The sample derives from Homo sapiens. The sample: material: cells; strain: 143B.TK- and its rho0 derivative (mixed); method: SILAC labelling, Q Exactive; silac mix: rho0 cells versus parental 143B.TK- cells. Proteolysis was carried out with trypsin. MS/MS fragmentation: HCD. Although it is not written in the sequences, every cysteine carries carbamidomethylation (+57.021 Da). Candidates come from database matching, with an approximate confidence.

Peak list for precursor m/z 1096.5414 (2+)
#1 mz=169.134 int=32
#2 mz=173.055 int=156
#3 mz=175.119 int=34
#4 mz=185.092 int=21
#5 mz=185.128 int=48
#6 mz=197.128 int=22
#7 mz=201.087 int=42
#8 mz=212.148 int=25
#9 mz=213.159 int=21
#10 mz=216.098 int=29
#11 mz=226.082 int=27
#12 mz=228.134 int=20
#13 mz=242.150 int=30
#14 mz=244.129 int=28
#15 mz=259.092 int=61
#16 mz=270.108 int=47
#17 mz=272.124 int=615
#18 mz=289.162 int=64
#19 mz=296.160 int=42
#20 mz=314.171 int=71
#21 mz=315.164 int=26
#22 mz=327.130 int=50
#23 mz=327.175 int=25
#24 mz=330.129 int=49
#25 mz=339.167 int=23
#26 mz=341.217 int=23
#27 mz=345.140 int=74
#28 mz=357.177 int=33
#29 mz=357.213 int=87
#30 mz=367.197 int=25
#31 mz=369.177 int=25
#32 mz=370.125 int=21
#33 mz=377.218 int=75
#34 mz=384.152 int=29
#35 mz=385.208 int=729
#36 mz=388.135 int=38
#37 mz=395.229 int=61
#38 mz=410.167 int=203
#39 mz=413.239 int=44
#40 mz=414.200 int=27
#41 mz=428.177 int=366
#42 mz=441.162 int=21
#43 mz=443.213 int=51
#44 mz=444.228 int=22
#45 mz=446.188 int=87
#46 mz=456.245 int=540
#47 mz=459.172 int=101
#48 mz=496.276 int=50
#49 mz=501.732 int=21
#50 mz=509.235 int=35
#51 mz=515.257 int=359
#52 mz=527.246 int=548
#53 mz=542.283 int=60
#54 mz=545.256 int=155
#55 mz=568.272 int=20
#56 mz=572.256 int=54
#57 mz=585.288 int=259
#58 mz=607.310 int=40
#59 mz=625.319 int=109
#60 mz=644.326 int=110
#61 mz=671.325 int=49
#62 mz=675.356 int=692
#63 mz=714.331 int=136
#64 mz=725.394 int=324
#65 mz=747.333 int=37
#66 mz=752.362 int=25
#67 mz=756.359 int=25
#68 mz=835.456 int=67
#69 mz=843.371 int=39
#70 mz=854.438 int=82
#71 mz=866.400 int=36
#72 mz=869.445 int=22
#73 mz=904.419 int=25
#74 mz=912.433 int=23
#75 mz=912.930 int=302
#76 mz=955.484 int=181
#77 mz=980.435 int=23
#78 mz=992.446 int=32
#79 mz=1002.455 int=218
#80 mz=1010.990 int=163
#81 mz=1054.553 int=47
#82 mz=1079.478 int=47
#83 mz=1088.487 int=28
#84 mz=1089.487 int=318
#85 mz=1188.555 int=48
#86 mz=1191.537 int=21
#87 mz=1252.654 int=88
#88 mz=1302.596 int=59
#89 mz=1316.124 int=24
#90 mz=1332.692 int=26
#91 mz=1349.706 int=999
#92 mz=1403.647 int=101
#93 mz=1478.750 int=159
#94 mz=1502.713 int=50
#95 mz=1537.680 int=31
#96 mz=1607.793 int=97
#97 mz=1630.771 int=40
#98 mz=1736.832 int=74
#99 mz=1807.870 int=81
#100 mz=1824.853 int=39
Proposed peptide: [+43.0058]-EVIAEEEPPTVTEPLPENR
Estimated confidence: almost certain, 99%
Formula: C94H150N24O36 | Mass error: +1.7 ppm
Fragment assignments: 173.055 = b1, 175.119 = y1, 185.128 = internal IA, 201.087 = internal AE, 213.159 = internal VI, 244.129 = a2, 259.092 = internal EE, 272.124 = b2, 289.162 = y2, 296.160 = internal PPT, 314.171 = internal IAE, 330.129 = internal AEE, 357.213 = a3, 367.197 = b3-H2O, 370.125 = internal EEE-H2O, 385.208 = b3, 388.135 = internal EEE, 395.229 = internal PPTV, 413.239 = internal VIAE, 443.213 = internal IAEE, 456.245 = b4, 459.172 = internal AEEE, 496.276 = internal PPTVT, 515.257 = y4, 585.288 = b5, 625.319 = internal PPTVTE, 675.356 = y12(2+), 714.331 = b6, 725.394 = y6, 843.371 = b7, 854.438 = y7, 955.484 = y8, 1054.553 = y9, 1252.654 = y11, 1349.706 = y12, 1478.750 = y13, 1607.793 = y14, 1736.832 = y15, 1807.870 = y16